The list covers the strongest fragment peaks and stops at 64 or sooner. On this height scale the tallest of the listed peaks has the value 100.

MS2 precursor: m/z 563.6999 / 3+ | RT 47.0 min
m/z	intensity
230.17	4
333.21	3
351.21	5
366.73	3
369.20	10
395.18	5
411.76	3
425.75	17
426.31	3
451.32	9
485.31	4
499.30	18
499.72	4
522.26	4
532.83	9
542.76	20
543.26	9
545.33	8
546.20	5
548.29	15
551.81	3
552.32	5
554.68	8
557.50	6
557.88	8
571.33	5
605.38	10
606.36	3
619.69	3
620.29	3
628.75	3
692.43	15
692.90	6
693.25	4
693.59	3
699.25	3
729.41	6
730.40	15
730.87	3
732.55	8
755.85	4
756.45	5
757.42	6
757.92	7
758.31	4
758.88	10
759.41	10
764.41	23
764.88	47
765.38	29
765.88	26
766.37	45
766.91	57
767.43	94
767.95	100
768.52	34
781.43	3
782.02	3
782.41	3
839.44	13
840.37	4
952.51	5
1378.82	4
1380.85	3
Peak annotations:
369.20 → b1^2
425.75 → b2^2
451.32 → y1
499.30 → b3^2
542.76 → b4^2
548.29 → y2
557.88 → parent-18^3
571.33 → b5^2
605.38 → y3
606.36 → y3 13C
692.43 → y4
839.44 → y5
840.37 → y5 13C
952.51 → y6
Possible peptides:
1. [TMTpro]-K[TMTpro]IFSGPK[TMTpro] (confidence 80%)
2. [TMTpro]-K[TMTpro]LFSGPK[TMTpro] (confidence 10%)
I/L variants: identical fragment masses.

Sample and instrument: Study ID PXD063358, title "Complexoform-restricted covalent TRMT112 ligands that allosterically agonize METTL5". The sample was taken from Homo sapiens. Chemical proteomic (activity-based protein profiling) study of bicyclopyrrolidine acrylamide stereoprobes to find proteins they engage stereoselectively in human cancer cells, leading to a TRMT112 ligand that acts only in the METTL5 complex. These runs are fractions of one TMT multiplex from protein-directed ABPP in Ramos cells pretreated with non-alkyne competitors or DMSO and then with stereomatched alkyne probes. The proteins had been digested by trypsin. MS/MS fragmentation: CID. Fragment m/z values are accurate only to about 0.5.